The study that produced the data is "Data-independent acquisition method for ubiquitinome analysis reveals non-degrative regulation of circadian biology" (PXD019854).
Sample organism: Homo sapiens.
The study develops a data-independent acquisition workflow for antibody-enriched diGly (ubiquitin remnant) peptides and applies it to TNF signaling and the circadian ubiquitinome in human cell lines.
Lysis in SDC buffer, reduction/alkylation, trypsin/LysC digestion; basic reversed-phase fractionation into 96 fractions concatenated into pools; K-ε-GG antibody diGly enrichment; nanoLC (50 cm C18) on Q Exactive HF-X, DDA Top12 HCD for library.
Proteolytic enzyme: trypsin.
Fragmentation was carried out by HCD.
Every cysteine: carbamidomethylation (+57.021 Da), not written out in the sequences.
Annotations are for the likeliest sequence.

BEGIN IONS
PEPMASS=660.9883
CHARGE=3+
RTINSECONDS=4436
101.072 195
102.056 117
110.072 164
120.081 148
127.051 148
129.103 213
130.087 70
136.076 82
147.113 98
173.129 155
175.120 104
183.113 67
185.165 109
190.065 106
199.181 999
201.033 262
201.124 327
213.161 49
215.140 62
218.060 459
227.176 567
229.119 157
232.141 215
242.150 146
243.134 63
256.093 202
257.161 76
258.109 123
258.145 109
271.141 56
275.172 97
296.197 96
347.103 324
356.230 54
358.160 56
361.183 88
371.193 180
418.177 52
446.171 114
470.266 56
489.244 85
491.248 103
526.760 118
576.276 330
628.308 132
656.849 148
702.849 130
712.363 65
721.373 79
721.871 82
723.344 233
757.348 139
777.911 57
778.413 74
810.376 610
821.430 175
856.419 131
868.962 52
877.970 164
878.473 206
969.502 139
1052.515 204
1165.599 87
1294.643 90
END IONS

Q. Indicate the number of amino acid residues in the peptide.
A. 16 amino acid residues.

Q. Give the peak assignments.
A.
- 175.12: y1
- 232.14: y2
- 361.18: y3
- 489.24: y4
- 576.28: y5
- 723.34: y6
- 810.38: y7
- 1052.52: y8
- 526.76: y8^2
- 1165.60: y9
- 1294.64: y10
- 218.06: b2
- 347.10: b3
- 446.17: b4
- 702.85: y11-H2O^2
- 190.07: a2
- 418.18: a4
- 371.19: IQE internal
- 470.27: EVIQ internal
- 101.07: imm. Q
- 102.06: imm. E
- 120.08: imm. F

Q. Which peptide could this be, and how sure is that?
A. GCEVIQEIK[+114.0429]SFSQEGR, near certain

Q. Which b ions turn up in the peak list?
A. b2, b3 and b4.